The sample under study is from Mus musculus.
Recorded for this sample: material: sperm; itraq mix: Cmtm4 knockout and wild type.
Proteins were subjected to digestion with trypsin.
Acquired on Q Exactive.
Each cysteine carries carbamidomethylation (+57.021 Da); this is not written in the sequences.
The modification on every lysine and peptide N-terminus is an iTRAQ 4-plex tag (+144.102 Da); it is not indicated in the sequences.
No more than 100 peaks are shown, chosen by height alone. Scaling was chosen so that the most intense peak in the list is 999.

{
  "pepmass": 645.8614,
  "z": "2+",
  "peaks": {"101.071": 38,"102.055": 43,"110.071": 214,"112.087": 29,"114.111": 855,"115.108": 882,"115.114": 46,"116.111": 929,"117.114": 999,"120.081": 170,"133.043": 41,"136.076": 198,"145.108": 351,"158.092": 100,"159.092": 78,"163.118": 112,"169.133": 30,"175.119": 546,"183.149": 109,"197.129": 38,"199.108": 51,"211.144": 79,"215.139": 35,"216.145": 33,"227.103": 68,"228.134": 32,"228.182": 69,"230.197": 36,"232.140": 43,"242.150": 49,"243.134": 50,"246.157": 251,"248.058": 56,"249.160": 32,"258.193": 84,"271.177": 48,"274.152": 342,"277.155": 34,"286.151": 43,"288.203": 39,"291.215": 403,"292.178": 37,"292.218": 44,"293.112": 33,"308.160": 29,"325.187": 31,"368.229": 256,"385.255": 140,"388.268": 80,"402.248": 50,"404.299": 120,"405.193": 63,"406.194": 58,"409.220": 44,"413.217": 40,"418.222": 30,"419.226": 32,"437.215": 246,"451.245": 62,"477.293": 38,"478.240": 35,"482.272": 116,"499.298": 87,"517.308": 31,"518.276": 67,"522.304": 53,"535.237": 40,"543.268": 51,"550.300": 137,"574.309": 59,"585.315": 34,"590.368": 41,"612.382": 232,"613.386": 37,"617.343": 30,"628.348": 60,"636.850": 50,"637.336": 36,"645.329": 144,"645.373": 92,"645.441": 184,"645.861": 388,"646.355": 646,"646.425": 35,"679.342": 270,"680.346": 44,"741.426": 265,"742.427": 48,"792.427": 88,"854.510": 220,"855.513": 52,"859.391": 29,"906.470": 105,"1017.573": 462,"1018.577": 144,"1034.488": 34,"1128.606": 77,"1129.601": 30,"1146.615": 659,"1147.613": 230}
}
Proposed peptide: EYIEINPLR, 0.99
Mods: only the fixed ones
Molecular formula: C56[13C]3H95N14[15N]O17
Precursor error: -1.5 ppm
Matched intensity: 66%
Backbone bonds with an ion: 8 of 8
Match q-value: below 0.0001
Taxon: Mus musculus
Residues the ladder does not order: none
Peak labels: 175.119 y1; 288.203 y2; 385.255 y3; 499.298 y4; 612.382 y5; 741.426 y6; 854.510 y7; 1017.573 y8; 274.152 b1; 437.215 b2; 550.300 b3; 679.342 b4; 792.427 b5; 906.470 b6; 158.092 y1-NH3; 271.177 y2-NH3; 368.229 y3-NH3; 482.272 y4-NH3; 246.157 a1; 409.220 a2; 522.304 a3; 645.861 parent^2+; 183.149 int PL-CO; 211.144 int PL; 215.139 int IE-CO; 228.134 int IN; 243.134 int IE; 249.160 int YI-CO; 277.155 int YI; 325.187 int INP; 406.194 int YIE; 102.055 E immonium; 112.087 R-NH3 immonium; 136.076 Y immonium; 145.108 whole tag; 114.111 reporter ion; 115.108 reporter ion; 115.114 reporter ion; 116.111 reporter ion; 117.114 reporter ion; 613.386 y5 M+1; 680.346 b4 M+1; 742.427 y6 M+1; 855.513 y7 M+1; 1018.577 y8 M+1